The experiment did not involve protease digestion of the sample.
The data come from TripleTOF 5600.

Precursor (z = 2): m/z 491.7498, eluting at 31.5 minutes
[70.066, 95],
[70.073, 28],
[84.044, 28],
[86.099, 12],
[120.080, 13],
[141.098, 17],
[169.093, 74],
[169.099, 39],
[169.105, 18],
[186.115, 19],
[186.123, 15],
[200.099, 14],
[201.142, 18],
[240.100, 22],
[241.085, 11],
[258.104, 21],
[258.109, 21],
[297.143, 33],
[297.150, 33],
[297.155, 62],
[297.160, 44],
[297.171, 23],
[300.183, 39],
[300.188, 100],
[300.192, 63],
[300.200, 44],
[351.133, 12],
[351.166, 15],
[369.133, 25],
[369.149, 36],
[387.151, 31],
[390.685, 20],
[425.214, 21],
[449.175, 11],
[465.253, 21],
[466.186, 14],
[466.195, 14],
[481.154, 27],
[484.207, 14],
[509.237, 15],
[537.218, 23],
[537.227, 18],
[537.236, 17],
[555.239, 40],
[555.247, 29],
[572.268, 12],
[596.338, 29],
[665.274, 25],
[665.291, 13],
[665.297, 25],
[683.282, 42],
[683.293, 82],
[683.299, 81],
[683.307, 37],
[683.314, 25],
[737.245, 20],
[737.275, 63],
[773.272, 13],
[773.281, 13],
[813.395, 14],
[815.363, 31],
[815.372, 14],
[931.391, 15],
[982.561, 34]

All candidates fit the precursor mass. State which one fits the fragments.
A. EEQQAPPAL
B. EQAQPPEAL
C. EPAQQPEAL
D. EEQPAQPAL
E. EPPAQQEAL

The answer is D, EEQPAQPAL.

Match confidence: 95%
Peak labels: y3 +PAL (300.192) | y6 +PAQ (596.338) | b3 +EEQ (387.151) | b4 +P (484.207) | b5 +A (555.239) | b6 +Q (683.299) | b2-H2O (241.085) | b4-H2O (466.195) | b5-H2O (537.227) | b6-H2O (665.291) | int. QPA (297.155) | int. QPAQ (425.214) | immonium P (70.066) | immonium E-H2O (84.044)